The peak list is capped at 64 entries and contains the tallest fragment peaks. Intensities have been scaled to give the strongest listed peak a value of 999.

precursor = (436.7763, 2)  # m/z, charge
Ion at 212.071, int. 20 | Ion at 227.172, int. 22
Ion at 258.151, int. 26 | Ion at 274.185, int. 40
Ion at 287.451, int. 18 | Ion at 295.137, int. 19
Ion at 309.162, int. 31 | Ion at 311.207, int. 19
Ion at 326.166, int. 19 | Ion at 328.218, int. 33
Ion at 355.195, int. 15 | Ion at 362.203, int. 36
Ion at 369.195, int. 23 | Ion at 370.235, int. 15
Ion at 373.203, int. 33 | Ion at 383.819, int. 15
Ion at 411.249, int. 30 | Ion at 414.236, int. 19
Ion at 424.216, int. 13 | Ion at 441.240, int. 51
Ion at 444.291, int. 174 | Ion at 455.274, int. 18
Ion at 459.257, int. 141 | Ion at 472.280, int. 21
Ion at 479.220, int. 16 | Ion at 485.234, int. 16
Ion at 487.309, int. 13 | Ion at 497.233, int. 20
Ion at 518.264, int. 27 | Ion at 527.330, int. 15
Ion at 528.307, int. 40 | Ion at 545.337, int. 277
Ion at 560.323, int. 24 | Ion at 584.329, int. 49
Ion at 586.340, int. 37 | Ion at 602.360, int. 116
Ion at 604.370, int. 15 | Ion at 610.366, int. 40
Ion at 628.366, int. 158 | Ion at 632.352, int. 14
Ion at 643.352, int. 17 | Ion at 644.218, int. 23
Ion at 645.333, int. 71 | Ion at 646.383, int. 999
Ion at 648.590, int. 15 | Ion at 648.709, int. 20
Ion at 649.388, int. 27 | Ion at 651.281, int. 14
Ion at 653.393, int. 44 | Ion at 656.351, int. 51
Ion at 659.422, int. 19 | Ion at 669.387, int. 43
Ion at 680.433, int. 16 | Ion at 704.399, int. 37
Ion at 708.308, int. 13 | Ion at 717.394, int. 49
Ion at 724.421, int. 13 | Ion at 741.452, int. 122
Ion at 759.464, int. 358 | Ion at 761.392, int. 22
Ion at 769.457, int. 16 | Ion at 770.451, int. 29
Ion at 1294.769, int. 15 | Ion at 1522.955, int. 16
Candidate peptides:
  IITTGIVR, high
Calculated monoisotopic mass: 871.5491 Da; Bonds covered: 5 of 7; Precursor neutral mass: 871.538 Da; Stretches of unproven order: G5-I6, V7-R8
Annotation: 227.172 -> b2; 274.185 -> y2; 328.218 -> b3; 373.203 -> internal-ITTG; 444.291 -> y4; 527.330 -> y5-H2O; 528.307 -> y5-NH3; 545.337 -> y5; 628.366 -> y6-H2O; 646.383 -> y6; 680.433 -> b7-H2O; 741.452 -> y7-H2O; 759.464 -> y7

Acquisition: Cleavage enzyme: trypsin. Spectrometer: timsTOF Pro.